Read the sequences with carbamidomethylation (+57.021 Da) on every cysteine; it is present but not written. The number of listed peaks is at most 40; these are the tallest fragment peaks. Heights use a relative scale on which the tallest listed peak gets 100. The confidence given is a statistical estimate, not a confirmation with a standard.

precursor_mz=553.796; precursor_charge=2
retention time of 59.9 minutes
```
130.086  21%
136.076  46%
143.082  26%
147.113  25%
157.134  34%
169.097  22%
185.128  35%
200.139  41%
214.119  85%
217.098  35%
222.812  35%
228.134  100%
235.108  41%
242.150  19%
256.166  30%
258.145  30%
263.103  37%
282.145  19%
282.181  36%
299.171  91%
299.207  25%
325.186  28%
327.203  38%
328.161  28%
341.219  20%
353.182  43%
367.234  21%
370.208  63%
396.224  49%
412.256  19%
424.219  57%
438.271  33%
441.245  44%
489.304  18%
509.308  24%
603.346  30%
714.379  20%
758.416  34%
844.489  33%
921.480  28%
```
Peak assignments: 147.113: y1 +K | 489.304: y4 +TLQ | 603.346: y5 +N | 844.489: y7 +LQ | 263.103: b2 +FD | 130.086: y1-NH3 | 258.145: y2-NH3 | 714.379: y6-NH3 | 235.108: a2
Matches:
  FDLQNTLQK | 99%
Chemical formula: C49H79N13O16; Theoretical neutral mass: 1105.5768 Da; Intensity explained: 17%; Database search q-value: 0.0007; From protein: Protein RETICULATA-RELATED 1, chloroplastic (KK1_017723, A0A151T7Z3); Residues: 304-312; Organism: Cajanus cajan

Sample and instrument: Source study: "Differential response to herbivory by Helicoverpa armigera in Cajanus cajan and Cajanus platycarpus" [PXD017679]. Organism of origin: Cajanus cajan. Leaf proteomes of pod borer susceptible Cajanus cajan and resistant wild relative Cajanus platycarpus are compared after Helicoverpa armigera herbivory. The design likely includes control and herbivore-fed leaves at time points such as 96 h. Sample conditions: material: leaf. Digestion: trypsin. Source instrument: Q Exactive HF.